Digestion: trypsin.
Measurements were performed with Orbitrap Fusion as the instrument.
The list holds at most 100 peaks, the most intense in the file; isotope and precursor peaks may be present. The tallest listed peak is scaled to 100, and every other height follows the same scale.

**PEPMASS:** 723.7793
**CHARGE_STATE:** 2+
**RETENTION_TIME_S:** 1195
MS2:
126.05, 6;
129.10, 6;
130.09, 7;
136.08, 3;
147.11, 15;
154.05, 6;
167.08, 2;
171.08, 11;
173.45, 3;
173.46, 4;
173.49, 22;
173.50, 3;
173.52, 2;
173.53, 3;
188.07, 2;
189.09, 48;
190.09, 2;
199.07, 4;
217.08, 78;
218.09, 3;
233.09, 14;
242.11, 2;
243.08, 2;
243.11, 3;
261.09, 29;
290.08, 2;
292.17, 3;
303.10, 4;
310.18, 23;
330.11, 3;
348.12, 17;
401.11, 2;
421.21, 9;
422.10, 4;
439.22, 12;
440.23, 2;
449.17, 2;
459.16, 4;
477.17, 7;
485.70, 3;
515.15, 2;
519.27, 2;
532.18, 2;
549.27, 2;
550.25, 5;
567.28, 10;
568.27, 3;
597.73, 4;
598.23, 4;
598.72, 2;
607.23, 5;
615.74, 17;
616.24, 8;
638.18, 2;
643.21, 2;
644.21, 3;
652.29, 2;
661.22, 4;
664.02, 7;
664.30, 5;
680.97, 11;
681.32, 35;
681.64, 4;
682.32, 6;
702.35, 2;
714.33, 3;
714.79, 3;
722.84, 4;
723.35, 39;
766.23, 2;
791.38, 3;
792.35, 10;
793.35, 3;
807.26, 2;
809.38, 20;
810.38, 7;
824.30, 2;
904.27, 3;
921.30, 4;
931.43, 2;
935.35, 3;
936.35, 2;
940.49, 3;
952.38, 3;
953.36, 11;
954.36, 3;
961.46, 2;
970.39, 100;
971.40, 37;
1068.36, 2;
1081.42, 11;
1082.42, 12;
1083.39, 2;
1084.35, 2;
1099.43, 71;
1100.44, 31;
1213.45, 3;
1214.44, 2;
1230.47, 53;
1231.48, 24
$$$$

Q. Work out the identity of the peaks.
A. y1 147.11, y2 310.18, y3 439.22, y4 567.28, y5 681.32, y6 809.38, y7 970.39, y7^2 485.70, y8 1099.43, y9 1230.47, y9^2 615.74, b2 217.08, b3 348.12, b4 477.17, b5 638.18, b6 766.23, y1-H2O 129.10, y1-NH3 130.09, y2-H2O 292.17, y3-H2O 421.21, y4-H2O 549.27, y4-NH3 550.25, y5-NH3 664.30, y6-H2O 791.38, y6-NH3 792.35, y7-H2O 952.38, y7-NH3 953.36, y8-H2O 1081.42, y8-NH3 1082.42, y9-NH3 1213.45, y9-NH3^2 607.23, b2-H2O 199.07, b3-H2O 330.11, b4-H2O 459.16, a2 189.09, a4 449.17, internal EM-CO 233.09, internal EM-H2O 243.08, internal QN 243.11, internal EM 261.09, internal C[Carboxymethyl]Q 290.08, internal MEC[Carboxymethyl] 422.10, internal C[Carboxymethyl]QNQ 532.18, Imm-Y 136.08, a2 iso1 190.09, b2 iso1 218.09, y3 iso1 440.23, y9^2 iso1 616.24, y5 iso1 682.32, y6-NH3 iso1 793.35, y6 iso1 810.38, y7-NH3 iso1 954.36, y7 iso1 971.40, y8 iso1 1100.44, y9 iso1 1231.48

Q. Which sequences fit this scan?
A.
- SEMEC[Carboxymethyl]QNQEYK | 99%

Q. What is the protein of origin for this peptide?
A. Keratin 15 (KRT15, A0A8D1U7B0), residues 484 to 494 (other genes whose proteins hold it: 5).